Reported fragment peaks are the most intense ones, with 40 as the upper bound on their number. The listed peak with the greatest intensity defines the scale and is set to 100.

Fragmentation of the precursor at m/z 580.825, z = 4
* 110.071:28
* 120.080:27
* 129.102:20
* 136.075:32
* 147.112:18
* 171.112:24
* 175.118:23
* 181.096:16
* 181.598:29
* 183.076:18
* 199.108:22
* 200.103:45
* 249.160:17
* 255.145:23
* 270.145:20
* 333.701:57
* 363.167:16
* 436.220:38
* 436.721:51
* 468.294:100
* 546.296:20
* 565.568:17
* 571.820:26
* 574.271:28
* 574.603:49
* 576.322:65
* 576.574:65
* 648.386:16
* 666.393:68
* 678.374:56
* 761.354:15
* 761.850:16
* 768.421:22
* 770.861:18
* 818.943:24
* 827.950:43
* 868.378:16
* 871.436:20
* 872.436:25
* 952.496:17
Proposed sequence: SSILQHERPPPLPTTPTPVPR
How sure: weak
Peaks accounted for:
- immonium H, 110.071
- internal-PT-CO, 171.112
- y(1), 175.118
- internal-PT-H2O, 181.096
- internal-PT, 199.108
- y(2)-NH3, 255.145
- b(3)-H2O, 270.145
- y(6)++, 333.701
- y(4), 468.294
- precursor-H2O++++, 576.322
- precursor-NH3++++, 576.574
- y(6)-H2O, 648.386
- y(6), 666.393
- b(12)++, 678.374
- b(14)-H2O++, 768.421
- b(15)-H2O++, 818.943
- b(15)++, 827.950

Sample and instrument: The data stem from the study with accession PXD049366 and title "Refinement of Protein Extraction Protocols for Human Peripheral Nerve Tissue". Species sampled: Homo sapiens. Conditions of this sample: material: sural nerve tissue, fresh frozen; extract: RIPA buffer then 8 M urea, Bullet Blender; dose: 10000 µg tissue. Proteolysis was carried out with trypsin. The instrument was Orbitrap Eclipse, and the fragmentation method was HCD.